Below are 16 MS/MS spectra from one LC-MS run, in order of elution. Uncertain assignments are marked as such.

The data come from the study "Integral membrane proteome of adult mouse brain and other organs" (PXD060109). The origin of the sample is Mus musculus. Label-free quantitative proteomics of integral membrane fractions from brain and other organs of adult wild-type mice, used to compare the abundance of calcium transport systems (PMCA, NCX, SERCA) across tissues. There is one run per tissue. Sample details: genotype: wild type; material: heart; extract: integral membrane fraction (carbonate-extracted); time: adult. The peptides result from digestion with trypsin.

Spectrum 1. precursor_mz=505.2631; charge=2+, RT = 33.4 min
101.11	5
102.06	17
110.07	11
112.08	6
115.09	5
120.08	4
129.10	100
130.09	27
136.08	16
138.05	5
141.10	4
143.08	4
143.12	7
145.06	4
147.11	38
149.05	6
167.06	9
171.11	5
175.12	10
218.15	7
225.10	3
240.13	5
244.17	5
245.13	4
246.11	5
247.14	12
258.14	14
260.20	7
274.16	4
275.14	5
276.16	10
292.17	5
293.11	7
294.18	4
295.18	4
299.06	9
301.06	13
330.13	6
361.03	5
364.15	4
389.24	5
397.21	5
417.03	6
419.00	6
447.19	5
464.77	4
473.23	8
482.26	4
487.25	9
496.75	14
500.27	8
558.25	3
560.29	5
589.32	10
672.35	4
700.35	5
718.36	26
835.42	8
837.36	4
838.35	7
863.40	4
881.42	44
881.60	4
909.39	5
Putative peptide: KYEAT(+27.99)LEK (0.90)
Modified residues: formylation on T5 | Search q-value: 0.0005 | Organism: Mus musculus | Neutral mass: 1008.512 Da
Labelled peaks:
ion	m/z
y1 +K	147.11
y2 +E	276.16
y3 +L	389.24
y5 +AT(+27.99)	589.32
y6 +E	718.36
y7 +Y	881.42
b2 +KY	292.17
b7	863.40
y1-H2O	129.10
y1-NH3	130.09
y2-H2O	258.14
y4-H2O	500.27
y6-H2O	700.35
b2-H2O	274.16
b2-NH3	275.14
a1	101.11
a7	835.42
precursor-NH3 2+	496.75
int. EAT(+27.99)	330.13
int. YEA	364.15
immonium E	102.06
immonium Y	136.08

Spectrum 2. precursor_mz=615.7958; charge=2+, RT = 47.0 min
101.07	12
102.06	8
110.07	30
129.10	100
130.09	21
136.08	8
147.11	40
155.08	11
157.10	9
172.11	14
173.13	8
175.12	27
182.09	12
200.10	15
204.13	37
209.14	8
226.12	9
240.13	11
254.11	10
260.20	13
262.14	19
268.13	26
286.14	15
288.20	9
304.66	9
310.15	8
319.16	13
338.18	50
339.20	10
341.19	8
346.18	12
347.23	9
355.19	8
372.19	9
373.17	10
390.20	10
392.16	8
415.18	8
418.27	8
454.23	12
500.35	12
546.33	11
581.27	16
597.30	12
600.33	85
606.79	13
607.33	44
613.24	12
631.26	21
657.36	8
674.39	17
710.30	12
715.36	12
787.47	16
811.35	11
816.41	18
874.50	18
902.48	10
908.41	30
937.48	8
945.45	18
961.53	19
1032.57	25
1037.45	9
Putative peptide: (+27.99)-KEETDPLQDK (0.85)
Modified residues: formylation on the N-terminus | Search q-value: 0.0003 | Organism: Mus musculus | Neutral mass: 1229.577 Da
Labelled peaks:
ion	m/z
y1 +K	147.11
y2 +D	262.14
y3 +Q	390.20
y5 +PL	600.33
y6 +D	715.36
y7 +T	816.41
y8 +E	945.45
b1 +(+27.99)-K	157.10
b2 +E	286.14
b3 +E	415.18
b5 +TD	631.26
y1-NH3	130.09
y3-H2O	372.19
y3-NH3	373.17
b2-H2O	268.13
b5-H2O	613.24
b6-H2O	710.30
a1	129.10
precursor-H2O 2+	606.79
int. PLQ	339.20
int. DPLQ	454.23
immonium Q	101.07
immonium E	102.06

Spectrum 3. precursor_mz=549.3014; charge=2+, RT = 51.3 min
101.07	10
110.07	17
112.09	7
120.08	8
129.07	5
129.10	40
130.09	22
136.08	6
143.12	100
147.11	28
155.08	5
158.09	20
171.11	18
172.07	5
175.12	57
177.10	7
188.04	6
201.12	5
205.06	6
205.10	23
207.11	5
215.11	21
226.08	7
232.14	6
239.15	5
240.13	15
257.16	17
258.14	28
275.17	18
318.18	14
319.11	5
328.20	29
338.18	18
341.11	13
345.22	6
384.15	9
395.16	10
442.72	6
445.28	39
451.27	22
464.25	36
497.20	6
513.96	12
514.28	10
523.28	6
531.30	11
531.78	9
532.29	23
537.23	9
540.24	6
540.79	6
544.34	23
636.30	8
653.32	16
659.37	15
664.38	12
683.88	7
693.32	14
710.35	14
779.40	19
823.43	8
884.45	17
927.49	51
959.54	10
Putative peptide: GIAT(-18.01)NDVGIQK (0.80) or GIATND(-18.01)VGIQK (0.05)
Same sequence; the site is what is uncertain.
Organism: Mus musculus | Neutral mass: 1096.588 Da
Labelled peaks, assuming the first:
ion	m/z
y1 +K	147.11
y2 +Q	275.17
y4 +GI	445.28
y5 +V	544.34
y6 +D	659.37
y9 +AT(-18.01)N	927.49
y9 2+	464.25
b2 +GI	171.11
b7	653.32
b8 +G	710.35
b9 +I	823.43
y1-H2O	129.10
y1-NH3	130.09
y2-H2O	257.16
y2-NH3	258.14
b6-NH3	537.23
b7-NH3	636.30
b8-NH3	693.32
a2	143.12
precursor-NH3 2+	540.79
int. AT(-18.01)	155.08
int. AT(-18.01)ND	384.15
immonium Q	101.07

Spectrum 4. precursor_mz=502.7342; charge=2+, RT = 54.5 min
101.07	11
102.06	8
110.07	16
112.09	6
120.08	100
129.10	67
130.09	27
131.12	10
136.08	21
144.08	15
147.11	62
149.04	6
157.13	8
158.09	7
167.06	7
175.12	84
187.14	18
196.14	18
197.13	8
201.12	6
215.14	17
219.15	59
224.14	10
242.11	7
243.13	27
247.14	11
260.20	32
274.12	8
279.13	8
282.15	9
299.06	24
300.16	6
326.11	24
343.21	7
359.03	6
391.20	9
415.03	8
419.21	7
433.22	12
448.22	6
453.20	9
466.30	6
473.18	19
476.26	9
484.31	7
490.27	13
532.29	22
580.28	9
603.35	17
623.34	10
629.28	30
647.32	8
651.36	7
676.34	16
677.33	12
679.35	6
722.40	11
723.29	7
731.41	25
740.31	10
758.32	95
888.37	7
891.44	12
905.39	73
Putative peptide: VFERFC(+47.98)R (0.90)
Modified residues: trioxidation on C6 | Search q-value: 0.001 | Neutral mass: 1003.454 Da
Labelled peaks:
ion	m/z
y1 +R	175.12
y2 +C(+47.98)	326.11
y3 +F	473.18
y4 +R	629.28
y5 +E	758.32
y6 +F	905.39
y6 2+	453.20
b2 +VF	247.14
b4 +ER	532.29
b5 +F	679.35
y1-NH3	158.09
y5-H2O	740.31
y6-NH3	888.37
a2	219.15
a5	651.36
int. FER	433.22
int. FERF	580.28
immonium E	102.06
immonium R-NH3	112.09
immonium F	120.08

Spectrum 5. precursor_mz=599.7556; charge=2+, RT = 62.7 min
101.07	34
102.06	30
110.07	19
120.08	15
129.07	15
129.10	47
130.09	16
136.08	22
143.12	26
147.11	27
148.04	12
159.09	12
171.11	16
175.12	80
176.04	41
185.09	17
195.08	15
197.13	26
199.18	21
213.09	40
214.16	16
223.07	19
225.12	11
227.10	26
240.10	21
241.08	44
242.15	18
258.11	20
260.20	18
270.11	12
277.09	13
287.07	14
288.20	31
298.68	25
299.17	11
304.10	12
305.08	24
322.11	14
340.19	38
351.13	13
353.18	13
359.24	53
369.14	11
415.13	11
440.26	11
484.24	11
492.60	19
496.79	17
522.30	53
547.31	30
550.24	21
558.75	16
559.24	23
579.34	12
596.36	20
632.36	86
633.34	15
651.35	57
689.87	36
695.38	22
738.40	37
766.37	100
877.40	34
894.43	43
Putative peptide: (+27.99)-M(+15.99)EQDEYALR (0.85)
Modified residues: formylation on the N-terminus and oxidation on M1 | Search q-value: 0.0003 | Organism: Mus musculus | Neutral mass: 1197.497 Da
Labelled peaks:
ion	m/z
y1 +R	175.12
y2 +L	288.20
y3 +A	359.24
y4 +Y	522.30
y5 +E	651.35
y6 +D	766.37
y7 +Q	894.43
b1 +(+27.99)-M(+15.99)	176.04
b2 +E	305.08
y5-H2O	633.34
y7-NH3	877.40
b2-CH4SO	241.08
b2-H2O	287.07
b3-CH4SO	369.14
b3-H2O	415.13
a1	148.04
a2	277.09
immonium Q	101.07
immonium E	102.06
immonium Y	136.08

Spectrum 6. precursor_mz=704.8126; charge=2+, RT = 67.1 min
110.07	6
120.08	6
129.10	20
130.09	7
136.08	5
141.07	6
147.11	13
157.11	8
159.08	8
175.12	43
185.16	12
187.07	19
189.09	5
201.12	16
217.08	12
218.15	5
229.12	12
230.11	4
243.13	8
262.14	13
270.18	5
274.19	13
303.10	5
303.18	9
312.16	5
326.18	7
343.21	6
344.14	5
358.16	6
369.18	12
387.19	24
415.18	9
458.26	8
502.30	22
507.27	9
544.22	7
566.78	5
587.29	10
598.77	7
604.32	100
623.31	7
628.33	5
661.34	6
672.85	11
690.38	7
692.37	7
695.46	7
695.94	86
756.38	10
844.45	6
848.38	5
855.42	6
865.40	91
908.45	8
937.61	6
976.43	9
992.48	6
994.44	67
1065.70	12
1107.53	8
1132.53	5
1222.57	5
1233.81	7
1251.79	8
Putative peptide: ADDLEC(+57.02)TPGFQR (0.99)
Modified residues: carbamidomethylation on C6 | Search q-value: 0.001 | Neutral mass: 1407.611 Da | Cleavage: one end was not made by the enzyme
Labelled peaks:
ion	m/z
y1 +R	175.12
y2 +Q	303.18
y4 +GF	507.27
y5 +P	604.32
y7 +C(+57.02)T	865.40
y8 +E	994.44
y9 +L	1107.53
b2 +AD	187.07
b4 +DL	415.18
y1-H2O	157.11
y5-NH3	587.29
y8-H2O	976.43
a2	159.08
a4	387.19
int. DL-CO	201.12
int. DL	229.12
int. LE	243.13
int. DDL	344.14
int. DLE	358.16
immonium F	120.08

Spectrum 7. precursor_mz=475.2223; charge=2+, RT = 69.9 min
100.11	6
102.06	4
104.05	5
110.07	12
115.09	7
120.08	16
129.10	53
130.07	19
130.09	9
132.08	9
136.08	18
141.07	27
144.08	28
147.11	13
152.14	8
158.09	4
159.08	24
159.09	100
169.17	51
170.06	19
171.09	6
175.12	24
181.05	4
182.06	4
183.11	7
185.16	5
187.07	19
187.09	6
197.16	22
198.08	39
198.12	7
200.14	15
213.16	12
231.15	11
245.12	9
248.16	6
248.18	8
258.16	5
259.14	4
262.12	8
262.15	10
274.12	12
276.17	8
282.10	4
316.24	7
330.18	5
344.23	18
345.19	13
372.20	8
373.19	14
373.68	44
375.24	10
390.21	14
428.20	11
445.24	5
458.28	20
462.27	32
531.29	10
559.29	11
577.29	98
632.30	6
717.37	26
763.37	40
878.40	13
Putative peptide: ADWS(+27.99)SLSR (0.90)
Modified residues: formylation on S4 | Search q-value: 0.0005 | Neutral mass: 948.430 Da
Labelled peaks:
ion	m/z
y1 +R	175.12
y2 +S	262.15
y3 +L	375.24
y4 +S	462.27
y5 +S(+27.99)	577.29
y6 +W	763.37
y7 +D	878.40
b2 +AD	187.07
y1-NH3	158.09
y2-NH3	245.12
y4-NH3	445.24
y5-H2O	559.29
y6-H2O 2+	373.19
y6-NH3 2+	373.68
a2	159.08
immonium W	159.09

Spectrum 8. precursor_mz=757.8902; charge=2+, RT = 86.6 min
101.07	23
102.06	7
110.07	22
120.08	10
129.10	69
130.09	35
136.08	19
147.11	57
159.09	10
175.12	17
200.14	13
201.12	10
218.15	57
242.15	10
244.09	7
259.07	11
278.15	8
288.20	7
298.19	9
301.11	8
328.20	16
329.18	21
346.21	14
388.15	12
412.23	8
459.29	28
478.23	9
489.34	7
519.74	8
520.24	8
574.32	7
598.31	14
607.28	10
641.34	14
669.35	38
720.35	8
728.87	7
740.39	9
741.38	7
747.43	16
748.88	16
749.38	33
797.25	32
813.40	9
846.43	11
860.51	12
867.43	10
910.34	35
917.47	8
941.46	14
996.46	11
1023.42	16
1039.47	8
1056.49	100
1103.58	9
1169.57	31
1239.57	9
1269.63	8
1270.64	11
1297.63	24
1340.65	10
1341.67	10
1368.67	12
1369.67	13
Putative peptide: (+27.99)-LRNWASGQDLQAK (0.80)
Neutral mass: 1513.766 Da
Labelled peaks:
ion	m/z
y1 +K	147.11
y2 +A	218.15
y3 +Q	346.21
y4 +L	459.29
y5 +D	574.32
y8 +SGQ	846.43
y9 +A	917.47
b2 +(+27.99)-LR	298.19
b3 +N	412.23
b4 +W	598.31
b5 +A	669.35
b7 +SG	813.40
b8 +Q	941.46
b9 +D	1056.49
b10 +L	1169.57
b11 +Q	1297.63
b12 +A	1368.67
y1-H2O	129.10
y1-NH3	130.09
y2-H2O	200.14
y2-NH3	201.12
y3-H2O	328.20
y3-NH3	329.18
y7-H2O	741.38
b9-NH3	1039.47
b9-H2O 2+	519.74
b9-NH3 2+	520.24
a11	1269.63
precursor-H2O 2+	748.88
precursor-NH3 2+	749.38
int. LQ	242.15
int. QD	244.09
int. GQD	301.11
int. SGQD	388.15
immonium Q	101.07
immonium W	159.09
a11 M+1	1270.64
b12 M+1	1369.67

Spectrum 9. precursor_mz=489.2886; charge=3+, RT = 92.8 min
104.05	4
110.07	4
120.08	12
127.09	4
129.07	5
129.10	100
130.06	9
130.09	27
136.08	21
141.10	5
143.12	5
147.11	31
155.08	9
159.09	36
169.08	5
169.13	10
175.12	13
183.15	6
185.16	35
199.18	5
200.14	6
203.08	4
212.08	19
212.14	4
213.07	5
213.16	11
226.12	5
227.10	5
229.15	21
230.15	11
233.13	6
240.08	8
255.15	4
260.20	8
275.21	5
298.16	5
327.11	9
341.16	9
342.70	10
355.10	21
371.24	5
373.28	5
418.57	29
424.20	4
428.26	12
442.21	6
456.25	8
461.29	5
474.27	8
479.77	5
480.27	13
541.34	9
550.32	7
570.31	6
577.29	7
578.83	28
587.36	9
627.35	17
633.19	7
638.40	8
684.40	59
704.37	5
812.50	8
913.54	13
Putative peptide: LVPGWTKPIT(+27.99)IGR (0.85)
Modified residues: formylation on T10 | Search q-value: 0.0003 | Organism: Mus musculus | Neutral mass: 1464.844 Da
Labelled peaks:
ion	m/z
y1 +R	175.12
y4 +T(+27.99)IG	474.27
y5 +I	587.36
y6 +P	684.40
y6 2+	342.70
y7 +K	812.50
y8 +T	913.54
y9 2+ +W	550.32
y10 2+ +G	578.83
y11 2+ +P	627.35
y11 3+	418.57
b2 +LV	213.16
y4-H2O	456.25
y10-NH3 2+	570.31
a2	185.16
int. PGW	341.16
int. PGWT	442.21
immonium W	159.09

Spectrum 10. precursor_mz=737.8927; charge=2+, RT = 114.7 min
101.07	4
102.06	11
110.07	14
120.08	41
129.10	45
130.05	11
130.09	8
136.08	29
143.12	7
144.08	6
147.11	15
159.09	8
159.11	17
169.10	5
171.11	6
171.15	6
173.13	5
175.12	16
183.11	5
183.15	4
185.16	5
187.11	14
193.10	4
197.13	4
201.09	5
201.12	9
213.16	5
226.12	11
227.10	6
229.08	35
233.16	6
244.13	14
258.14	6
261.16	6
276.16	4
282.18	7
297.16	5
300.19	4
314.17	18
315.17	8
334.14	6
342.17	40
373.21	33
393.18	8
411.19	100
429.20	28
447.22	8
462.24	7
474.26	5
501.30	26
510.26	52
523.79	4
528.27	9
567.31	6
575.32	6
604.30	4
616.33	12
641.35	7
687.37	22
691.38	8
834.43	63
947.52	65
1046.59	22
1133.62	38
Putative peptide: (+27.99)-AELSVIFADKPEK (0.90)
Modified residues: formylation on the N-terminus | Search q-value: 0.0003 | Organism: Mus musculus | Neutral mass: 1473.771 Da
Labelled peaks:
ion	m/z
y1 +K	147.11
y2 +E	276.16
y3 +P	373.21
y4 +K	501.30
y5 +D	616.33
y6 +A	687.37
y7 +F	834.43
y8 +I	947.52
y8 2+	474.26
y9 +V	1046.59
y9 2+	523.79
y10 +S	1133.62
y10 2+	567.31
b2 +(+27.99)-AE	229.08
b3 +L	342.17
b4 +S	429.20
b5 +V	528.27
b6 +I	641.35
y1-H2O	129.10
y1-NH3	130.09
y2-H2O	258.14
b4-H2O	411.19
b5-H2O	510.26
a2	201.09
a3	314.17
int. SV-CO	159.11
int. SV-H2O	169.10
int. LS-CO	173.13
int. LS-H2O	183.11
int. VI-CO	185.16
int. SV	187.11
int. LS	201.12
int. VI	213.16
int. PE	227.10
int. IF-CO	233.16
int. DK	244.13
int. IF	261.16
int. LSV-H2O	282.18
int. LSV	300.19
int. ADK	315.17
int. FAD	334.14
int. FADK	462.24
immonium E	102.06
immonium F	120.08

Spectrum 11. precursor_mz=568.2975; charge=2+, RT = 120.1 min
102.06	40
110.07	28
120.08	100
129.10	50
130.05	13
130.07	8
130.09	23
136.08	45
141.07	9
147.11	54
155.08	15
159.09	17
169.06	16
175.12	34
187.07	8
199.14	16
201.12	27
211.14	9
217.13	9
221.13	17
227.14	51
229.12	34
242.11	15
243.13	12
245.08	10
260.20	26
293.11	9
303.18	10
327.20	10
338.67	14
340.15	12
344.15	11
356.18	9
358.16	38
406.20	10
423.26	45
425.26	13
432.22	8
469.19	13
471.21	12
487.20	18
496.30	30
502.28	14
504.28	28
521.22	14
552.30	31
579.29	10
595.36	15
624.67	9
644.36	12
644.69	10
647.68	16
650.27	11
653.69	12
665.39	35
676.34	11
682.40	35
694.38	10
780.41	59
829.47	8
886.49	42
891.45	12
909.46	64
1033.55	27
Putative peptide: (+27.99)-VVEDIEYLK (0.80)
Neutral mass: 1134.580 Da
Labelled peaks:
ion	m/z
y1 +K	147.11
y2 +L	260.20
y3 +Y	423.26
y4 +E	552.30
y5 +I	665.39
y6 +D	780.41
y7 +E	909.46
b2 +(+27.99)-VV	227.14
b3 +E	356.18
b4 +D	471.21
y1-H2O	129.10
y1-NH3	130.09
y7-H2O	891.45
a2	199.14
int. EDI-H2O	340.15
int. VED	344.15
int. EDI	358.16
int. IEY	406.20
int. EDIE	487.20
int. DIEY	521.22
immonium E	102.06
immonium Y	136.08

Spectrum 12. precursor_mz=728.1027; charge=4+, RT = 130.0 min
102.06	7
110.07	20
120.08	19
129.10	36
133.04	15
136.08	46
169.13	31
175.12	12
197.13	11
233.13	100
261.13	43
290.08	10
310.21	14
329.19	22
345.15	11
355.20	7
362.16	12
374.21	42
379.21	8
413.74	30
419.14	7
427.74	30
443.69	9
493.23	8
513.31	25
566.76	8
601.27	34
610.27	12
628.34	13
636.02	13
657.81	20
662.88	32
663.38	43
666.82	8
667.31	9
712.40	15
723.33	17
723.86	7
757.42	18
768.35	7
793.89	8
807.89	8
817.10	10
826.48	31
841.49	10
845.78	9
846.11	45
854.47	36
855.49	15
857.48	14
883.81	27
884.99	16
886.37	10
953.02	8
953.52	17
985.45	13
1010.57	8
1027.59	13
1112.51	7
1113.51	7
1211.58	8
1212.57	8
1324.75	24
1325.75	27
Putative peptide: ARHGGEDYVFSLLTGYC(+57.02)EPPTGVS(+27.99)LR (0.20) or ARHGGEDYVFSLLTGYC(+57.02)EPPT(+27.99)GVSLR (0.15)
Same sequence; the site is what is uncertain.
Neutral mass: 2908.382 Da
Labelled peaks, assuming the first:
ion	m/z
y1 +R	175.12
y7	757.42
y7 2+	379.21
y8 +P	854.47
y8 2+	427.74
b7 2+	362.16
b8 +Y	886.37
b8 2+	443.69
b9 +V	985.45
b9 2+	493.23
b10 2+ +F	566.76
b11 2+ +S	610.27
b12 2+ +L	666.82
b11-H2O 2+	601.27
b12-H2O 2+	657.81
b15-NH3 2+	793.89
int. PTGV	355.20
immonium E	102.06
immonium H	110.07
immonium F	120.08
immonium C(cam)	133.04
immonium Y	136.08
b12 2+ M+1	667.31

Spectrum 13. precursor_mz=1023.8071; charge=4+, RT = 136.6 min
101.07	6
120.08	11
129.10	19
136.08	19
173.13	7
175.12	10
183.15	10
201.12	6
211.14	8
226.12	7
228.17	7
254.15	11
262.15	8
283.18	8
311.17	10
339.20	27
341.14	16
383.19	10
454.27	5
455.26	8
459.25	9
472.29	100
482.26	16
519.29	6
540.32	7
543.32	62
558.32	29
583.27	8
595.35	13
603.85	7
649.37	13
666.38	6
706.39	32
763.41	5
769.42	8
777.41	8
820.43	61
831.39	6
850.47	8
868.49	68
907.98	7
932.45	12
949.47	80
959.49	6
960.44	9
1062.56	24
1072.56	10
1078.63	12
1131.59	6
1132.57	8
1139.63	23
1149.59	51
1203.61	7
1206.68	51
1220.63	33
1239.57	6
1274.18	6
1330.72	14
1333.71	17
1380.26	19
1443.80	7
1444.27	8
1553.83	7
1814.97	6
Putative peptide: VKTSAAPGGVPLQPQDLEFTKLPN(+0.98)GLVIASLENYAPLSR (0.90)
Modified residues: deamidation on N24 | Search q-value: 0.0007 | Organism: Mus musculus | Neutral mass: 4091.199 Da
Labelled peaks:
ion	m/z
y1 +R	175.12
y2 +S	262.15
y4 +PL	472.29
y5 +A	543.32
y6 +Y	706.39
y7 +N	820.43
y8 +E	949.47
y9 +L	1062.56
y10 +S	1149.59
y11 +A	1220.63
y12 +I	1333.71
y17	1814.97
y17 2+	907.98
b2 +VK	228.17
b6	558.32
b9 +PGG	769.42
b10 +V	868.49
b12 +PL	1078.63
b13 +Q	1206.68
b13 2+	603.85
b22 2+	1139.63
b25 2+ +PN(+0.98)G	1274.18
b26 2+ +L	1330.72
b27 2+ +V	1380.26
y4-NH3	455.26
y8-NH3	932.45
y10-H2O	1131.59
y10-NH3	1132.57
b2-NH3	211.14
b6-H2O	540.32
b10-H2O	850.47
int. SL-CO	173.13
int. SL	201.12
int. QP	226.12
int. GVP	254.15
int. PGGV	311.17
int. PLQ	339.20
int. PQD	341.14
int. LPN(+0.98)G	383.19
int. PN(+0.98)GLV	482.26
int. PQDLE	583.27
int. PN(+0.98)GLVI	595.35
immonium Q	101.07
immonium F	120.08
immonium Y	136.08

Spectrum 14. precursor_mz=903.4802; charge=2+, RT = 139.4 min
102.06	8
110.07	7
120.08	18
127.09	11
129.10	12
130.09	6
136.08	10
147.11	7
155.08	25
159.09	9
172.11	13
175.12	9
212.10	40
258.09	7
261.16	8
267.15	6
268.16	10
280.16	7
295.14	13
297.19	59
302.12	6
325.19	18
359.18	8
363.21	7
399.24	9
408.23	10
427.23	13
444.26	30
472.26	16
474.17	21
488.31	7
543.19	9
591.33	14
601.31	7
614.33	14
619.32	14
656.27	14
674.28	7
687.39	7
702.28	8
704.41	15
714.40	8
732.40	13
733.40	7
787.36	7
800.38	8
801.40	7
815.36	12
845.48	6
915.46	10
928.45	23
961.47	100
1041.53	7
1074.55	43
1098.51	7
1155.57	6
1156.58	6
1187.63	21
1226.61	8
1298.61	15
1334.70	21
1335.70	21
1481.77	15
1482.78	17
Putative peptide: GPGLFFILPC(+57.02)TDS(+27.99)LIK (0.85)
Modified residues: carbamidomethylation on C10 and formylation on S13 | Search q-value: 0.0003 | Organism: Mus musculus | Neutral mass: 1804.946 Da
Labelled peaks:
ion	m/z
y1 +K	147.11
y4 +S(+27.99)LI	488.31
y8	961.47
y9 +L	1074.55
y10 +I	1187.63
y11 +F	1334.70
y12 +F	1481.77
b2 +GP	155.08
b3 +G	212.10
b4 +L	325.19
b5 +F	472.26
b6 +F	619.32
b7 +I	732.40
b8 +L	845.48
y1-H2O	129.10
y1-NH3	130.09
b6-H2O	601.31
b7-H2O	714.40
a2	127.09
a4	297.19
a5	444.26
a6	591.33
int. PC(+57.02)	258.09
int. LF	261.16
int. FF-CO	267.15
int. PGL	268.16
int. FF	295.14
int. LFF	408.23
int. PC(+57.02)TD	474.17
int. PC(+57.02)TDS(+27.99)L	702.28
immonium F	120.08
y11 M+1	1335.70
y12 M+1	1482.78

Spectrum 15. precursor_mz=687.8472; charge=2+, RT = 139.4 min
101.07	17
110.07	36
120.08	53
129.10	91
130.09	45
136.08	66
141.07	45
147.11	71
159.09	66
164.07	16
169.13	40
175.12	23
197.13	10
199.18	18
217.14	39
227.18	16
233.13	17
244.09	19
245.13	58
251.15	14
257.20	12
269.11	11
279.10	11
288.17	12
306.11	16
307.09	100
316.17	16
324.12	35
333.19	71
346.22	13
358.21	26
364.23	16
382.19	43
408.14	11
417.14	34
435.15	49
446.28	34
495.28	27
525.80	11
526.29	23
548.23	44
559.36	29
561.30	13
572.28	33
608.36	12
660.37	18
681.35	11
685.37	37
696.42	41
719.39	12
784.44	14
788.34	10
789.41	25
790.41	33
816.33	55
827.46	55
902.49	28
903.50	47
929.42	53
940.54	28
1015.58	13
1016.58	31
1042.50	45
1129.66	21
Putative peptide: (+27.99)-YDQLMHLLWK (0.85)
Modified residues: formylation on the N-terminus | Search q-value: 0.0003 | Neutral mass: 1373.680 Da
Labelled peaks:
ion	m/z
y1 +K	147.11
y2 +W	333.19
y3 +L	446.28
y4 +L	559.36
y5 +H	696.42
y6 +M	827.46
y7 +L	940.54
b2 +(+27.99)-YD	307.09
b3 +Q	435.15
b4 +L	548.23
b6 +MH	816.33
b7 +L	929.42
b8 +L	1042.50
y1-H2O	129.10
y1-NH3	130.09
y2-NH3	316.17
y8-NH3 2+	526.29
b3-H2O	417.14
a1	164.07
a2	279.10
a6	788.34
int. LL-CO	199.18
int. LM-CO	217.14
int. LL	227.18
int. DQ	244.09
int. LM	245.13
int. HL	251.15
int. MH	269.11
int. HLL	364.23
int. LMH	382.19
int. LMHL	495.28
immonium Q	101.07
immonium H	110.07
immonium Y	136.08
immonium W	159.09

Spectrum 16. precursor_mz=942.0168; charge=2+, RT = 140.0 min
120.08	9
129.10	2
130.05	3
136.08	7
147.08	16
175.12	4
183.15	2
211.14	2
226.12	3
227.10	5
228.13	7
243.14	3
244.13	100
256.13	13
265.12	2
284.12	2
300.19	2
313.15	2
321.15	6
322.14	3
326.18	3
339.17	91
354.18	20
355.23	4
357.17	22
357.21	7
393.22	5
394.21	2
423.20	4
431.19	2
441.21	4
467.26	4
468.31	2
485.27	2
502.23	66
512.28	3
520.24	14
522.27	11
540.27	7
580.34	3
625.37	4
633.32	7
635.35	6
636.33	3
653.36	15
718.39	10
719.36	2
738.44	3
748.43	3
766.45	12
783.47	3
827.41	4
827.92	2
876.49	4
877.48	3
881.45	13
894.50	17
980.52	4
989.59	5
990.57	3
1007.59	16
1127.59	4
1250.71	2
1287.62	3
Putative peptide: (+27.99)-NITYLPAGQSVLLQLPQ (0.90)
Modified residues: formylation on the N-terminus | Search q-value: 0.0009 | Organism: Mus musculus | Neutral mass: 1882.019 Da
Labelled peaks:
ion	m/z
y1 +Q	147.08
y2 +P	244.13
y3 +L	357.21
y4 +Q	485.27
y12	1250.71
b2 +(+27.99)-NI	256.13
b3 +T	357.17
b4 +Y	520.24
b5 +L	633.32
y1-NH3	130.05
y2-H2O	226.12
y2-NH3	227.10
y4-H2O	467.26
y9-H2O	1007.59
b3-H2O	339.17
b4-H2O	502.23
a2	228.13
int. LP-CO	183.15
int. LP	211.14
int. TY	265.12
int. SVL	300.19
int. PAGQ	354.18
int. LLQ	355.23
int. PAGQS	441.21
int. LLQL	468.31
int. PAGQSV	540.27
immonium Y	136.08